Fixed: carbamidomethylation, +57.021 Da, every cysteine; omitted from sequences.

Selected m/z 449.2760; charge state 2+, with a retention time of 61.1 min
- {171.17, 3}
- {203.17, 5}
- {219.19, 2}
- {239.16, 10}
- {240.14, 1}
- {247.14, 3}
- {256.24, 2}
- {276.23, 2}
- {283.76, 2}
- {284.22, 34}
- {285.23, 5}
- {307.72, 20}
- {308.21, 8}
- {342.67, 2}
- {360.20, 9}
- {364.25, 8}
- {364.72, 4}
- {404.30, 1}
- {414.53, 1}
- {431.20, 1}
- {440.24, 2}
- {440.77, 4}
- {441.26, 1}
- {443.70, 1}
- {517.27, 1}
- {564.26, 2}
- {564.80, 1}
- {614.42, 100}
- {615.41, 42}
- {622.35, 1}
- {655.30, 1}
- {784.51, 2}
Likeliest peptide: LGIPLQTR (confidence 0.99)
Modified residues: none; Calculated monoisotopic mass: 896.5444 Da; Explained intensity: 73%; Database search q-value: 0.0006; From protein: GS catalytic domain-containing protein (AB1Y20_008876, A0AB34ISR6); Observed mass: 896.537 Da; Residues the ladder does not order: L1-G2, P4-L5, T7-R8
Fragment assignments:
m/z 276.23: y2
m/z 404.30: y3
m/z 614.42: y5
m/z 307.72: y5 2+
m/z 171.17: b2
m/z 284.22: b3
m/z 256.24: a3
m/z 440.24: p-H2O 2+
m/z 615.41: y5 isotope

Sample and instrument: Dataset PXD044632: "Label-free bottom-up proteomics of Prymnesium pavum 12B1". The sample analysed here came from Prymnesium parvum. Conditions of this sample: strain: 12B1; material: lyophilized cell pellet; extract: tryptic peptides (urea/SDS lysate). Cleaved with trypsin. The mass spectrometer used was Orbitrap Fusion, with CID as the fragmentation method. Fragment tolerance: 0.5 m/z.